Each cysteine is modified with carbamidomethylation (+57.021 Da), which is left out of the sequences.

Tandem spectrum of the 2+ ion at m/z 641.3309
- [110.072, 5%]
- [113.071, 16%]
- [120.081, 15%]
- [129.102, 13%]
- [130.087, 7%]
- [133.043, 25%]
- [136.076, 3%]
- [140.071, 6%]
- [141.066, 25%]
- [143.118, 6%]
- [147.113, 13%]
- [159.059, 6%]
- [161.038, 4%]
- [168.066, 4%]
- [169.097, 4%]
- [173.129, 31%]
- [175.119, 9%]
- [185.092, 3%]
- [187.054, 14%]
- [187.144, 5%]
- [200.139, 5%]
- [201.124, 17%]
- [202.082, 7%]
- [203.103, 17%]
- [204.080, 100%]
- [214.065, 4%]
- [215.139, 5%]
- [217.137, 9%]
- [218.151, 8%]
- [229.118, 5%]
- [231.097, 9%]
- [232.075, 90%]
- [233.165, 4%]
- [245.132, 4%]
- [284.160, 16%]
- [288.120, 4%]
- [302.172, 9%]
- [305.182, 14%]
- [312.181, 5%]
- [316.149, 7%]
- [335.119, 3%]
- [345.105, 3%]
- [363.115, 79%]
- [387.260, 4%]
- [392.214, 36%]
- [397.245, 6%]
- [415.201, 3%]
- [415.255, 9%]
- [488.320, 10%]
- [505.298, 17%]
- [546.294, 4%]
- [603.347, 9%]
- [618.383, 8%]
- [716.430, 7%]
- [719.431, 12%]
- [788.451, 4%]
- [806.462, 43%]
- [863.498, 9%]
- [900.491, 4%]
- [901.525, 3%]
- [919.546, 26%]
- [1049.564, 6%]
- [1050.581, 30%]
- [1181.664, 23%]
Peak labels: 147.113 y1 +K, 218.151 y2 +A, 305.182 y3 +S, 392.214 y4 +S, 505.298 y5 +I, 618.383 y6 +L, 719.431 y7 +T, 806.462 y8 +S, 919.546 y9 +L, 1050.581 y10 +M, 232.075 b2 +CA, 363.115 b3 +M, 129.102 y1-H2O, 130.087 y1-NH3, 200.139 y2-H2O, 201.124 y2-NH3, 788.451 y8-H2O, 214.065 b2-H2O, 345.105 b3-H2O, 133.043 a1, 204.080 a2, 335.119 a3, 187.144 int TL-CO, 215.139 int TL, 217.137 int ML-CO, 245.132 int ML, 284.160 int LST-H2O, 302.172 int LST, 415.255 int LSTL
Peptide call: CAMLSTLISSAK [99%]
Matched intensity: 67%; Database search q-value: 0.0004; Protein: Uncharacterized protein LOC118274608 (LOC118274608, A0A9R0EPW5); Protein positions: 353-364; Protein's organism: Spodoptera frugiperda

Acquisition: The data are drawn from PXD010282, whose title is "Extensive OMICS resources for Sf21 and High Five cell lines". The study covers Spodoptera frugiperda and Trichoplusia ni. Experimental condition: strain: Sf21; material: cells; extract: tryptic peptides, high pH reversed-phase prefractionated; method: MaxQuant Andromeda peak list, HCD FTMS. Digestion: trypsin. Fragments with a clear isotope pattern were recalculated as singly charged ions.